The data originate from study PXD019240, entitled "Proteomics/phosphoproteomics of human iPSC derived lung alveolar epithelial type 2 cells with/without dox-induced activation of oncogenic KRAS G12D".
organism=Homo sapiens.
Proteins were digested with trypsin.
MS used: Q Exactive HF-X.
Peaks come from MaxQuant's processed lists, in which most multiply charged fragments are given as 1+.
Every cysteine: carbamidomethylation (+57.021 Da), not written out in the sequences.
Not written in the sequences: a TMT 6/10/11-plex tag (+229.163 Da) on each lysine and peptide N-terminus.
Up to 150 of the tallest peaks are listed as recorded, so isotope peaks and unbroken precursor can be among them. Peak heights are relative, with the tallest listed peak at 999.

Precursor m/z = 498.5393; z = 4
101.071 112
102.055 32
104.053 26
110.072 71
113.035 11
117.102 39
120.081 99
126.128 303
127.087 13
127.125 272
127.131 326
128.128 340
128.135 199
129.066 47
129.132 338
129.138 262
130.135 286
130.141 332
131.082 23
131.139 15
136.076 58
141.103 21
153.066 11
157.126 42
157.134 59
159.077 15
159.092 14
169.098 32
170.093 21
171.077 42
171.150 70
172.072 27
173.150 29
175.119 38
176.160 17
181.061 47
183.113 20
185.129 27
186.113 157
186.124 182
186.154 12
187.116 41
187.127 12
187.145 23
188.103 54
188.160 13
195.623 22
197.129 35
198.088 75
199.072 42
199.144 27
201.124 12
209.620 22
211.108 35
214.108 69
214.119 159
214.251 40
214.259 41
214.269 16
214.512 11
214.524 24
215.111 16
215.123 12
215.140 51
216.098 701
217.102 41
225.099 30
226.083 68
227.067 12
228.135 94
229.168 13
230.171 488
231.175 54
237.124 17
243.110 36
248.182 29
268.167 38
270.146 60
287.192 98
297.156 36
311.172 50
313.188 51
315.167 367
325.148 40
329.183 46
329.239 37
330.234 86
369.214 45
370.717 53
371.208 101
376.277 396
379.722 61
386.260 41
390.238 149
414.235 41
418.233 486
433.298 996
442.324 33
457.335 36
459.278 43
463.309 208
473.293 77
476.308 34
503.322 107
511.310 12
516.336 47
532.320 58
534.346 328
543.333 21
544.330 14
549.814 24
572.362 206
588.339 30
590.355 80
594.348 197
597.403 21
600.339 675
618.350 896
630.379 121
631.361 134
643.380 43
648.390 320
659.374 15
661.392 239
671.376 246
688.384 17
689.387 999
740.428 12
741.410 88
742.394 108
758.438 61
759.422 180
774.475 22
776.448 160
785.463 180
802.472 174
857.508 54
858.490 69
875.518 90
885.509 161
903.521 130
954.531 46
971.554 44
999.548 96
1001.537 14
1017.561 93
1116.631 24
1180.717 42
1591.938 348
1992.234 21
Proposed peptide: GMLSAITNVVQNTGK
Assignment confidence: confident, 99%
Modified residues: only the fixed ones; Elemental formula: C80[13C]8H153N21[15N]2O26S; Mass error: -0.3 ppm; Matched intensity: 77%; Bond coverage: 13 of 14; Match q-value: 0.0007; Taxon: Homo sapiens
Assigned peaks: imm. Q 101.07 | imm. M 104.05 | tag reporter 126.13 | tag reporter 127.13 | tag reporter 127.13 | tag reporter 128.13 | tag reporter 128.14 | tag reporter 129.13 | tag reporter 129.14 | tag reporter 130.14 | tag reporter 130.14 | internal-SA-CO 131.08 | tag reporter 131.14 | internal-AI-CO 157.13 | internal-SA 159.08 | internal-VV-CO 171.15 | internal-LS-H2O 183.11 | internal-AI 185.13 | internal-NV-CO 186.12 | internal-NV-CO 13C 187.13 | internal-IT-CO 187.15 | internal-TN-CO 188.10 | internal-IT-H2O 197.13 | internal-TN-H2O 198.09 | internal-VV 199.14 | internal-LS 201.12 | internal-NV 214.12 | internal-IT 215.14 | internal-TN 216.10 | internal-TN 13C 217.10 | internal-VQ 228.14 | tag ion 230.17 | tag ion 13C 231.18 | internal-QN 243.11 | b1 287.19 | internal-TNV-H2O 297.16 | internal-ITN-H2O 311.17 | internal-NVV 313.19 | internal-TNV 315.17 | internal-ITN 329.18 | y1 376.28 | y5-H2O(2+) 379.72 | a2 390.24 | internal-TNVV 414.24 | b2 418.23 | y2 433.30 | a3 503.32 | y3-H2O 516.34 | y3 534.35 | a4 590.36 | b4-H2O 600.34 | b4 618.35 | y4-H2O 630.38 | y4-NH3 631.36 | y4 648.39 | a5 661.39 | b5-H2O 671.38 | b5 689.39 | y5-H2O 758.44 | y5-NH3 759.42 | a6 774.48 | y5 776.45 | b6 802.47 | y6-H2O 857.51 | y6-NH3 858.49 | y6 875.52 | b7-H2O 885.51 | b7 903.52 | b8-H2O 999.55 | b8 1017.56 | b9 1116.63